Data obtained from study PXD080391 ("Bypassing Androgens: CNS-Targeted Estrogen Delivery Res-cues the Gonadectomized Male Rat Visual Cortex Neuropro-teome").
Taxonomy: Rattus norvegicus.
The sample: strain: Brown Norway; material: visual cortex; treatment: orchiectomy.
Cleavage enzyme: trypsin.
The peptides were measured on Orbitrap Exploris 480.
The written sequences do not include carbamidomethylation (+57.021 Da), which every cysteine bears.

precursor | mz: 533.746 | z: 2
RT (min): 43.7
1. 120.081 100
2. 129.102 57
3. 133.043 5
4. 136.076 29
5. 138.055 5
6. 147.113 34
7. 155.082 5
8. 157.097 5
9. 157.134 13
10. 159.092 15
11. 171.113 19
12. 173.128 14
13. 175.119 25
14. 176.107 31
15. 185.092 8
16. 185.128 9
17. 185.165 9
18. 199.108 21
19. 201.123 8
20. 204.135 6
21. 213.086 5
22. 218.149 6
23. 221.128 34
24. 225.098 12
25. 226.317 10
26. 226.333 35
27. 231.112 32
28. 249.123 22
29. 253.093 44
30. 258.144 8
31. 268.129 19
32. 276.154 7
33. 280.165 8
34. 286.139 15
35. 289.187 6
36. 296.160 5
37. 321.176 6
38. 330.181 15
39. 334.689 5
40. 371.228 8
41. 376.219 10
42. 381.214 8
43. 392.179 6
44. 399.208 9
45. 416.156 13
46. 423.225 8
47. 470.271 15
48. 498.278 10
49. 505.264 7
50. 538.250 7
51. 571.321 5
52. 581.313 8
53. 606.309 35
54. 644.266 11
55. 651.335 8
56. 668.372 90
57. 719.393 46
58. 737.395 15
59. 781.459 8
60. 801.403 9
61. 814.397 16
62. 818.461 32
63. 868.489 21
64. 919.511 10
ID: DHYLDFEK, secure
Modified residues: none
Intensity explained: 32%
Bonds covered: 6 of 7
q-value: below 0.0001
Peak annotations: imm F at 120.08 | y(1)-H2O at 129.10 | imm Y at 136.08 | y(1) at 147.11 | a(2) at 225.10 | b(2) at 253.09 | y(2)-H2O at 258.14 | y(2) at 276.15 | internal-YLD at 392.18 | b(3) at 416.16 | y(3) at 423.23 | y(4) at 538.25 | b(5) at 644.27 | y(5) at 651.34 | y(6) at 814.40
Likely co-fragmented peptide: FTVLTESAAK, charge 2, m/z 533.79; its peaks: y(2) at 218.15 | b(2) at 249.12 | y(3) at 289.19 | y(4) at 376.22 | y(5) at 505.26 | y(6) at 606.31 | y(7) at 719.39 | y(8) at 818.46 | y(9) at 919.51